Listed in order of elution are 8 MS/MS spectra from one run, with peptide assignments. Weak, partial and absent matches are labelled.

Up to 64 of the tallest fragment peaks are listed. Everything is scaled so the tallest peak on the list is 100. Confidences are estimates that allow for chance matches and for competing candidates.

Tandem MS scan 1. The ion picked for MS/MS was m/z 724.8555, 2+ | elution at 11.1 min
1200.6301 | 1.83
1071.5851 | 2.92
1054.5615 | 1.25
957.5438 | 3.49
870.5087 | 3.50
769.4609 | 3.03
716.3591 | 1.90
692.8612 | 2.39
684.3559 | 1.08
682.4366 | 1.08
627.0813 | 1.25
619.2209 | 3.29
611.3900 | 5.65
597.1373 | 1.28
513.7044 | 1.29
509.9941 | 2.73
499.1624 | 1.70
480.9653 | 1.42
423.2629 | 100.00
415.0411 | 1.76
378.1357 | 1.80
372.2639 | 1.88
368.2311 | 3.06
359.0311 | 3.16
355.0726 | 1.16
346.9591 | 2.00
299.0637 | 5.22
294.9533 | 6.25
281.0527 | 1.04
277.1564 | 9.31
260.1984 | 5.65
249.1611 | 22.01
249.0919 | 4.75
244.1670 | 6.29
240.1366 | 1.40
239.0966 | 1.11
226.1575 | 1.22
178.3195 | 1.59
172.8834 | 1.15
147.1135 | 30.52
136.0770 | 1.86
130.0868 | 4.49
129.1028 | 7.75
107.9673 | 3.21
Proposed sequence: M[+15.9949]TENSTSAPAAKPK
Chance of being right: 99%
Lower-ranked matches: nothing close
Modified residues: oxidation on M1 | Explained intensity: 32% | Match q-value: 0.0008
Identified fragments: 147.1135 is y1; 244.1670 is y2; 372.2639 is y3; 611.3900 is y6; 769.4609 is y8; 870.5087 is y9; 957.5438 is y10; 1071.5851 is y11; 1200.6301 is y12; 249.0919 is b2; 378.1357 is b3; 129.1028 is y1-18; 130.0868 is y1-17; 226.1575 is y2-18; 1054.5615 is y11-17; 692.8612 is prec-64^2; 240.1366 is int. APA; 368.2311 is int. PAAK

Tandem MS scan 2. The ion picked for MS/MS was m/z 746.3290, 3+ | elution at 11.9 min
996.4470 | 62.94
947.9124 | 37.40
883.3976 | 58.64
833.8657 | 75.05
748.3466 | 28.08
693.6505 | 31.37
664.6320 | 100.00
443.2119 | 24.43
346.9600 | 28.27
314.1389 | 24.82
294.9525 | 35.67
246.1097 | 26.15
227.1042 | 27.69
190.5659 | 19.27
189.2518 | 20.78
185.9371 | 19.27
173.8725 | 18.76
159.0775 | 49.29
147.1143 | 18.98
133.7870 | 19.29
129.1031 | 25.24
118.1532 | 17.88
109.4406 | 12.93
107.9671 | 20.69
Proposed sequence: SASPEVSEGHENQHGQESEAK
Chance of being right: 90%
Lower-ranked matches: nothing close
Modified residues: none | Explained intensity: 70% | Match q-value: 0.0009
Identified fragments: 147.1143 is y1; 748.3466 is y7; 443.2119 is y8^2; 833.8657 is y15^2; 883.3976 is y16^2; 947.9124 is y17^2; 996.4470 is y18^2; 664.6320 is y18^3; 159.0775 is b2; 246.1097 is b3; 129.1031 is y1-18; 227.1042 is int. PE; 314.1389 is int. SPE

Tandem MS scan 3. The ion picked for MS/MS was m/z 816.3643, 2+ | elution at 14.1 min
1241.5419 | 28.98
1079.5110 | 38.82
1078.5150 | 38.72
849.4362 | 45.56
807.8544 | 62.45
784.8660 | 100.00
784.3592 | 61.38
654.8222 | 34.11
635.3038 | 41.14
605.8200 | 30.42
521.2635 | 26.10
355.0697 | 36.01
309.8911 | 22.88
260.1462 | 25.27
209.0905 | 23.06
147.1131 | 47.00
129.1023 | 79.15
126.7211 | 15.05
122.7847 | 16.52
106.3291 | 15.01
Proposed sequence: KDM[+15.9949]YNDTLNGSTEK
Chance of being right: 90%
Lower-ranked matches: nothing close
Modified residues: oxidation on M3 | Explained intensity: 52% | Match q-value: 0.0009
Identified fragments: 147.1131 is y1; 521.2635 is y5; 635.3038 is y6; 849.4362 is y8; 1078.5150 is y10; 1241.5419 is y11; 129.1023 is y1-18; 807.8544 is prec-17^2; 1079.5110 is y10 isotope

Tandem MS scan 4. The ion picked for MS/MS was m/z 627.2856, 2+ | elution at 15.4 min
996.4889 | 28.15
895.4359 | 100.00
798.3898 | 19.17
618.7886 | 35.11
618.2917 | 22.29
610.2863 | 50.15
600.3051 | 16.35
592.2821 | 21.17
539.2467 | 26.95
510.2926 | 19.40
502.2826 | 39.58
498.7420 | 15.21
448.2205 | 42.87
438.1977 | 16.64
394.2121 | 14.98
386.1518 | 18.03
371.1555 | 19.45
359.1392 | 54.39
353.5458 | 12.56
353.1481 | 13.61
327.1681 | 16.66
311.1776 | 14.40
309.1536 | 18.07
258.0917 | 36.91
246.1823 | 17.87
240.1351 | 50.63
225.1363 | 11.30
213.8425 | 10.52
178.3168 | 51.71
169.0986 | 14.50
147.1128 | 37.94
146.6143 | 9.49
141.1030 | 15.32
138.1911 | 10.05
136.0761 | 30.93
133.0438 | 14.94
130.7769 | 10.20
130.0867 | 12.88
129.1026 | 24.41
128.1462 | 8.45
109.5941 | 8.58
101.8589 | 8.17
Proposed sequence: C[+57.0215]PTPC[+57.0215]QTYVK
Chance of being right: 99%
Lower-ranked matches: nothing close
Modified residues: carbamidomethylation on C1 and carbamidomethylation on C5 | Explained intensity: 49% | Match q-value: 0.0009
Identified fragments: 147.1128 is y1; 246.1823 is y2; 510.2926 is y4; 798.3898 is y6; 895.4359 is y7; 448.2205 is y7^2; 996.4889 is y8; 498.7420 is y8^2; 258.0917 is b2; 359.1392 is b3; 129.1026 is y1-18; 130.0867 is y1-17; 133.0438 is a1; 618.2917 is prec-18^2; 386.1518 is int. PC[+57.0215]Q; 136.0761 is immonium Y

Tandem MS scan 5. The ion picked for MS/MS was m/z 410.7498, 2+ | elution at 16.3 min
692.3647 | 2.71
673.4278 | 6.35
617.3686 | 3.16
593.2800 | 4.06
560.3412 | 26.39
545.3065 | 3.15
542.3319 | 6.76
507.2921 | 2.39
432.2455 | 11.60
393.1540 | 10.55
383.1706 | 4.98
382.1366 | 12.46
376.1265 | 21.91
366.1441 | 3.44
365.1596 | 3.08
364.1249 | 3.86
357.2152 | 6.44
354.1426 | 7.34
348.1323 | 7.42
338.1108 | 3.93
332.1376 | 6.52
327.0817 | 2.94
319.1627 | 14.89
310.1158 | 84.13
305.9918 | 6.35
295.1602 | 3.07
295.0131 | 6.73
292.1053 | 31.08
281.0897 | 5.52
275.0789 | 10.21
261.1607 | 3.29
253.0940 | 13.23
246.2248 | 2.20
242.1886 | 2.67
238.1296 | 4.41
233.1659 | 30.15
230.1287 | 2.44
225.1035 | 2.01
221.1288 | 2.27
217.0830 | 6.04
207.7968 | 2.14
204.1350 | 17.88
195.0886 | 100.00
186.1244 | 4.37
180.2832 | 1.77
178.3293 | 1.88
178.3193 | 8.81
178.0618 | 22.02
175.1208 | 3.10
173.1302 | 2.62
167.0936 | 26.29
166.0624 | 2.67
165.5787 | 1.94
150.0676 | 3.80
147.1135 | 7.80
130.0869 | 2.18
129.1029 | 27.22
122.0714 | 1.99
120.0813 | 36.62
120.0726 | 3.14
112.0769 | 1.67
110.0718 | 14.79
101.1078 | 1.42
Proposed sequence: FIKIDGK
Chance of being right: 70%
Lower-ranked matches: FLKIDGK - 25%
The I/L forms fit the peaks equally well.
Identified fragments for the first candidate: 147.1135 is y1; 204.1350 is y2; 319.1627 is y3; 432.2455 is y4; 560.3412 is y5; 673.4278 is y6; 261.1607 is b2; 617.3686 is b5; 129.1029 is y1-18; 130.0869 is y1-17; 186.1244 is y2-18; 542.3319 is y5-18; 233.1659 is a2; 357.2152 is int. KID; 101.1078 is immonium K; 120.0813 is immonium F

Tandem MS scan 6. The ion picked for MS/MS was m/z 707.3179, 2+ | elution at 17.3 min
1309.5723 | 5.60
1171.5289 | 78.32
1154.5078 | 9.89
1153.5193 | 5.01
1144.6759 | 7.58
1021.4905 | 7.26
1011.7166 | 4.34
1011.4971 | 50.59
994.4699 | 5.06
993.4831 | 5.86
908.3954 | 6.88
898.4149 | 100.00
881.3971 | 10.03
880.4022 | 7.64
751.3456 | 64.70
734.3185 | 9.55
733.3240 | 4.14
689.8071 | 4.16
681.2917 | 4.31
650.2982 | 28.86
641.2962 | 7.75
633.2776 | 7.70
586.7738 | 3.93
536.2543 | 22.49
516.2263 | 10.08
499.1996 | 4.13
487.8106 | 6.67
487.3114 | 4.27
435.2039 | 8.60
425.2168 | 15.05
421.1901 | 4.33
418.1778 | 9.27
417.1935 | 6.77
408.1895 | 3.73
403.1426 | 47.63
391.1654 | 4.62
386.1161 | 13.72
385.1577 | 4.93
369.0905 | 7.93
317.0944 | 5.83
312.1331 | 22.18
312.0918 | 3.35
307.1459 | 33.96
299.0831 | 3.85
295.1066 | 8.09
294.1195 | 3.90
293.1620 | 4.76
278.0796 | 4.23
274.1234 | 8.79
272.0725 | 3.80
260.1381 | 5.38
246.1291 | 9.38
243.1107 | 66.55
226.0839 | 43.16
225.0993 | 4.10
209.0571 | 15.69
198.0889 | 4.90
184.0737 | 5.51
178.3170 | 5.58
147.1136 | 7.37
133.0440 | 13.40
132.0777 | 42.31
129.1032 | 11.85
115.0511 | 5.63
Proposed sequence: NQC[+57.0215]LFTNTQC[+57.0215]K
Chance of being right: 99%
Lower-ranked matches: nothing close
Modified residues: carbamidomethylation on C3 and carbamidomethylation on C10 | Explained intensity: 74% | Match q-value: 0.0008
Identified fragments: 147.1136 is y1; 307.1459 is y2; 435.2039 is y3; 536.2543 is y4; 650.2982 is y5; 751.3456 is y6; 898.4149 is y7; 1011.4971 is y8; 1171.5289 is y9; 243.1107 is b2; 403.1426 is b3; 516.2263 is b4; 129.1032 is y1-18; 417.1935 is y3-18; 418.1778 is y3-17; 734.3185 is y6-17; 880.4022 is y7-18; 881.3971 is y7-17; 993.4831 is y8-18; 994.4699 is y8-17; 1153.5193 is y9-18; 1154.5078 is y9-17; 641.2962 is y10-18^2; 225.0993 is b2-18; 226.0839 is b2-17; 386.1161 is b3-17; 499.1996 is b4-17; 246.1291 is int. C[+57.0215]L-28; 274.1234 is int. C[+57.0215]L; 421.1901 is int. C[+57.0215]LF; 133.0440 is immonium C(cam)

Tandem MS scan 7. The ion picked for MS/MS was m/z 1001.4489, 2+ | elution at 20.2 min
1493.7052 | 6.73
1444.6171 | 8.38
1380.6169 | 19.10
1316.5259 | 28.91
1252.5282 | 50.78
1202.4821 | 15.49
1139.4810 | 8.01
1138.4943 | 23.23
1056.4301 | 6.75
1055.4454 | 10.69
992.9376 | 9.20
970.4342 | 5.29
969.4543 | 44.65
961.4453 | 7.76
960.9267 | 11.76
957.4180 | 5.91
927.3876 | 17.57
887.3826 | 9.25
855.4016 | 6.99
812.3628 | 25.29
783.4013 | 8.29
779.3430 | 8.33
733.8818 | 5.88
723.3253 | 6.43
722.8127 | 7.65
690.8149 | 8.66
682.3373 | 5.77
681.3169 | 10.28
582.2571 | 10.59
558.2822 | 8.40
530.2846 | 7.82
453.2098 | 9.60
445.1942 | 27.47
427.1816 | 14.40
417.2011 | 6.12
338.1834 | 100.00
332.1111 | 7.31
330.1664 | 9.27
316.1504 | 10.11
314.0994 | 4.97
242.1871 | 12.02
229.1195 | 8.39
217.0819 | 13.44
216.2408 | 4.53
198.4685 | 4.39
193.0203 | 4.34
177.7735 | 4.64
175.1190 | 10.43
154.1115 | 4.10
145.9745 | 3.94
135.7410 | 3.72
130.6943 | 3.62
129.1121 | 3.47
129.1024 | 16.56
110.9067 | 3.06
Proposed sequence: LDSELKNM[+15.9949]QDMVEDYR
Chance of being right: 99%
Lower-ranked matches: nothing close
Modified residues: oxidation on M8 | Explained intensity: 77% | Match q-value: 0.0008
Identified fragments: 175.1190 is y1; 338.1834 is y2; 453.2098 is y3; 582.2571 is y4; 681.3169 is y5; 812.3628 is y6; 927.3876 is y7; 1055.4454 is y8; 1202.4821 is y9; 1316.5259 is y10; 1444.6171 is y11; 722.8127 is y11^2; 887.3826 is y14^2; 229.1195 is b2; 316.1504 is b3; 445.1942 is b4; 558.2822 is b5; 1252.5282 is y10-64; 1380.6169 is y11-64; 690.8149 is y11-64^2; 1493.7052 is y12-64; 427.1816 is b4-18; 417.2011 is a4; 530.2846 is a5; 969.4543 is prec-64^2; 992.9376 is prec-17^2; 217.0819 is int. SE; 242.1871 is int. LK; 314.0994 is int. DSE-18; 330.1664 is int. SEL; 332.1111 is int. DSE; 129.1121 is immonium R

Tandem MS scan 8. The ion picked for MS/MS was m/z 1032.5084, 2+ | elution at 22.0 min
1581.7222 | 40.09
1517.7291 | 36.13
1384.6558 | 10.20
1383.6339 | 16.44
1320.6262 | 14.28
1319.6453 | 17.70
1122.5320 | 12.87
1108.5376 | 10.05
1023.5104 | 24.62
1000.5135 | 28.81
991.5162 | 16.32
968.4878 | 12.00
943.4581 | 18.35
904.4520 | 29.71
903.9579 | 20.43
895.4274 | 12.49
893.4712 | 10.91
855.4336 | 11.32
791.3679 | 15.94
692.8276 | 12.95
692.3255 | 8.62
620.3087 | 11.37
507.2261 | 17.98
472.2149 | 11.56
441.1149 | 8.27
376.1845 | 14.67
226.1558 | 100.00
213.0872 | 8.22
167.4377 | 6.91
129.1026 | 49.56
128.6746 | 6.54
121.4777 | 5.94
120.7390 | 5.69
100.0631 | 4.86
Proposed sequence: EKPKPTPDYLM[+15.9949]QLMNDK
Chance of being right: 90%
Lower-ranked matches: nothing close
Modified residues: oxidation on M11 | Explained intensity: 56% | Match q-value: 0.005
Identified fragments: 376.1845 is y3; 507.2261 is y4; 620.3087 is y5; 1383.6339 is y11; 692.3255 is y11^2; 1581.7222 is y13; 791.3679 is y13^2; 903.9579 is y15^2; 893.4712 is b8; 129.1026 is y1-18; 1517.7291 is y13-64; 895.4274 is y15-17^2; 1000.5135 is prec-64^2; 1023.5104 is prec-18^2; 692.8276 is y11^2 isotope; 904.4520 is y15^2 isotope

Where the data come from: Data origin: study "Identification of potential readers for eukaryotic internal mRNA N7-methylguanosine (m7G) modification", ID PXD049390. This one is from Homo sapiens. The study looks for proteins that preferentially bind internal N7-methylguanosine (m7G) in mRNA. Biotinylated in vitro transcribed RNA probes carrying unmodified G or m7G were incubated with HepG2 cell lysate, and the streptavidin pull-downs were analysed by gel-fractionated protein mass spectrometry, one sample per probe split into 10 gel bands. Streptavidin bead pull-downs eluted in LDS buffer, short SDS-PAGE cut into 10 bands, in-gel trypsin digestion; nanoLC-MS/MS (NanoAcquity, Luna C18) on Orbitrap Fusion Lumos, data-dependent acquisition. Sample details: strain: HepG2; material: cell lysate; extract: biotinylated RNA probe streptavidin pull-down; fraction: gel band 07. The proteins had been digested by trypsin. Instrument for these spectra: Orbitrap Fusion Lumos.